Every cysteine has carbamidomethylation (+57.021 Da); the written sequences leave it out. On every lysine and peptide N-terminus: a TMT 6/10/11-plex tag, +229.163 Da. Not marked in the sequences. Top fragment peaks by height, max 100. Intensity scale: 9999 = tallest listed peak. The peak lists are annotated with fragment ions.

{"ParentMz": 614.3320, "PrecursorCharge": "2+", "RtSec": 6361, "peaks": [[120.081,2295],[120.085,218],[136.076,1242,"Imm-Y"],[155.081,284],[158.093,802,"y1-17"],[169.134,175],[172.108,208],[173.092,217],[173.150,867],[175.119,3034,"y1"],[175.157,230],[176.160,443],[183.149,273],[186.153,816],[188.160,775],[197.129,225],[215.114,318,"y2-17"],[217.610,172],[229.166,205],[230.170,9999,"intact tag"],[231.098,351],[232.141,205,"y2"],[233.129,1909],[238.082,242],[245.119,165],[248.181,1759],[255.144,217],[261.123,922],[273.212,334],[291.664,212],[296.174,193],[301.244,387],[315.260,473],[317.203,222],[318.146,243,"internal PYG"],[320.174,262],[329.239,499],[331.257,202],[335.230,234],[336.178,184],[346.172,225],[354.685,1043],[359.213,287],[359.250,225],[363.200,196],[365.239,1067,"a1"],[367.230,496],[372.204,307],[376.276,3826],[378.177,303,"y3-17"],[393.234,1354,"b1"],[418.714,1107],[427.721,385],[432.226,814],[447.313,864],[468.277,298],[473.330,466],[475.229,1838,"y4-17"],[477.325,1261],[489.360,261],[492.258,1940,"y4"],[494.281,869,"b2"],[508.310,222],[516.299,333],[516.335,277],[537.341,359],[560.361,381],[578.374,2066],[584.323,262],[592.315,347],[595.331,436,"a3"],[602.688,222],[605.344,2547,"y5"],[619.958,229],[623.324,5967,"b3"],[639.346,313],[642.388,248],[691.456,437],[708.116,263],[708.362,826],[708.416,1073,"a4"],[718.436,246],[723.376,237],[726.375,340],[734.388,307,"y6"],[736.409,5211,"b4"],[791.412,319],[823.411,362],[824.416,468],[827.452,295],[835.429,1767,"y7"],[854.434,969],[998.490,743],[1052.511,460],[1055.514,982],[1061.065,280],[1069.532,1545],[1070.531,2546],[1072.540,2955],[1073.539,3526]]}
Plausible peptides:
1. YTELPYGR (confidence 0.99)
PTMs: only the fixed ones
Formula: C54[13C]4H87N12[15N]O16
Calculated monoisotopic mass: 1226.6498 Da
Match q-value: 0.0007
Source protein: Cathepsin S (CTSS, P25774)
Species: Homo sapiens
Observed mass: 1226.649 Da

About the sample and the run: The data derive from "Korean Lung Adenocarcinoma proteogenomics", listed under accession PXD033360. In terms of species, the sample is from Homo sapiens. Experimental condition: material: lung tissue; clinical group: never-smoker lung adenocarcinoma without EGFR or ALK alteration; extract: tryptic peptides, high-pH reversed-phase fraction, global proteome; fraction: 12. Proteolysis was carried out with trypsin. Acquired on Q Exactive with HCD.